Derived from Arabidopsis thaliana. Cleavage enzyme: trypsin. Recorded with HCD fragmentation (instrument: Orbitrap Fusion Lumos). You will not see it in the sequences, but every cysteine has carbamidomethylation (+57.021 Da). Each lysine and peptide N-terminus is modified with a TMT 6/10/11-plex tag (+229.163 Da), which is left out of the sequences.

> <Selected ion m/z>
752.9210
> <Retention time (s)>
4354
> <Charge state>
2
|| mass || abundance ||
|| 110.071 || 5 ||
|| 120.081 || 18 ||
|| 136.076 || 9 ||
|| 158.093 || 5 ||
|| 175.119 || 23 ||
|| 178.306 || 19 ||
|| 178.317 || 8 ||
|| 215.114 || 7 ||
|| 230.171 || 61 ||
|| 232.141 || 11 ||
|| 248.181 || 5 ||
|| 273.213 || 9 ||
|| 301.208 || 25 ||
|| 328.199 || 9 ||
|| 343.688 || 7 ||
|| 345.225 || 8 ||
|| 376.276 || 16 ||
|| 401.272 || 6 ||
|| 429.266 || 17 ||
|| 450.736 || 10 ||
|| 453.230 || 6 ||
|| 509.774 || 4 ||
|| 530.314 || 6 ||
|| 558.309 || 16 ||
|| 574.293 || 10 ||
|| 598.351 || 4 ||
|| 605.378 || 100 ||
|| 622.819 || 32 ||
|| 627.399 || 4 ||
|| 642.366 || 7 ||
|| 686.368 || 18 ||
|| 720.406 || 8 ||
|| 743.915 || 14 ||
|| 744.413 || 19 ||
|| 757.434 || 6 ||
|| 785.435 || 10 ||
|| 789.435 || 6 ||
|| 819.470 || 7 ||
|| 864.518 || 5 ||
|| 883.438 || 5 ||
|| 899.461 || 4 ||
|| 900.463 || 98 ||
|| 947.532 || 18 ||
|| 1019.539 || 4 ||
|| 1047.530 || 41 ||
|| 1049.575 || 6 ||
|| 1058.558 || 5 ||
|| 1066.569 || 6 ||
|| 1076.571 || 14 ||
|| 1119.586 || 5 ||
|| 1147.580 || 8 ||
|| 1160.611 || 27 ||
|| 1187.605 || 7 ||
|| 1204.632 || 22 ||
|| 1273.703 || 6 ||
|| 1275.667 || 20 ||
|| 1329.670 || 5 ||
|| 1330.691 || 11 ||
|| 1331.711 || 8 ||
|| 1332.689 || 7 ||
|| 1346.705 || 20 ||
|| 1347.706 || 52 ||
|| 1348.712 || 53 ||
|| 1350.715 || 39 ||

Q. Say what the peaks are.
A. 120.081 imm(F), 158.093 y1-17, 175.119 y1, 215.114 y2-17, 230.171 tag ion, 232.141 y2, 273.213 a1, 301.208 b1, 328.199 y3-17, 345.225 y3, 401.272 a2, 429.266 b2, 530.314 a3, 558.309 b3, 605.378 y5, 686.368 b4, 720.406 y6, 743.915 parent-18^2+, 744.413 parent-17^2+, 785.435 b5, 819.470 y7, 883.438 b6-17, 900.463 b6, 947.532 y8, 1019.539 a7, 1047.530 b7, 1058.558 y9-18, 1076.571 y9, 1160.611 b8, 1187.605 y10-17, 1204.632 y10, 1273.703 b9

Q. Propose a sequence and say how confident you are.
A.
  AQEQVDFIIGR	99%